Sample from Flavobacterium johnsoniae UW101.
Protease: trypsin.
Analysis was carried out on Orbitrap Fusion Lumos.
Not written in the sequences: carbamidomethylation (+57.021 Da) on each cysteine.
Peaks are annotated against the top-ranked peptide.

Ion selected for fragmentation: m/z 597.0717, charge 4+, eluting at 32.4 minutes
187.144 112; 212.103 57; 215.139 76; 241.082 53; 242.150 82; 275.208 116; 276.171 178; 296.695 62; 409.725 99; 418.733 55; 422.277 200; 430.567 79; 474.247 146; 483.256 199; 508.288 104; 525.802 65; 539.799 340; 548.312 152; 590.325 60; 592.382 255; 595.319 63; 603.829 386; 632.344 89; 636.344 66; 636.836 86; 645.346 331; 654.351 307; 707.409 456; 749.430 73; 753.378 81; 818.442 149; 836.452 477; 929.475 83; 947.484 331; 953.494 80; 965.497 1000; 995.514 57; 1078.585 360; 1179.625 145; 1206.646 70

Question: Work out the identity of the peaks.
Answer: 965.497: b8; 707.409: y6; 603.829: b10^2; 1078.585: b9; 539.799: b9^2; 645.346: b11-H2O^2; 654.351: b11^2; 592.382: y5; 422.277: y3; 483.256: b8^2; 276.171: int. FK; 474.247: b8-H2O^2; 1179.625: y10; 275.208: y2; 187.144: int. TI-CO; 508.288: b4; 409.725: b7-H2O^2; 242.150: int. LQ; 215.139: int. TI; 749.430: b6; 1206.646: b10; 595.319: b10-NH3^2; 296.695: y5^2; 418.733: b7^2

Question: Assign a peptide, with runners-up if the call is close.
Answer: IKEHLQSELQTIEEN(deam)GIFKK - 99%

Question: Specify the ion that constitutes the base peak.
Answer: The peak at m/z 965.497 comes from b8, that is, the first 8 residues (IKEHLQSE), charge 1+.